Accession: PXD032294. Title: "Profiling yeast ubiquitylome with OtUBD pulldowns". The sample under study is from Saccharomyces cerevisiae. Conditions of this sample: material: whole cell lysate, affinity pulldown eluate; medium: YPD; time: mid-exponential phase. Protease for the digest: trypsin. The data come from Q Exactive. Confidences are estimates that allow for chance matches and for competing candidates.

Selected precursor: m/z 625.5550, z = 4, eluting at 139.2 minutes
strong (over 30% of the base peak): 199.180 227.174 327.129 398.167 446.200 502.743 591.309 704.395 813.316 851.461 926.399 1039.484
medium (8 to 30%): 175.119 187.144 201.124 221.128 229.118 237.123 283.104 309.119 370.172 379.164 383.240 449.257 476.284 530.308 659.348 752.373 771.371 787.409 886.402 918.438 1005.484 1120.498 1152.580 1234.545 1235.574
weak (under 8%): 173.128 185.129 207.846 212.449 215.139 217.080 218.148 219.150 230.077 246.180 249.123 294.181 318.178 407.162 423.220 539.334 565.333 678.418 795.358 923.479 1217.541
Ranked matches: {"LLMSDHQVDLINDSMQEFHVK": "99%"}
PTMs: none | Protein match: Ubiquitin-conjugating enzyme E2-24 kDa (UBC8, P28263) | Protein positions: 15-35 | Neutral mass: 2498.191 Da | Residues whose order the peaks leave open: M3-D9, V20-K21
What each peak is:
  199.180 a2
  227.174 b2
  246.180 y2
  383.240 y3
  530.308 y4
  659.348 y5
  787.409 y6
  918.438 y7
  1005.484 y8
  1039.484 b9
  1120.498 y9
  1152.580 b10
  1217.541 y10-17
  1234.545 y10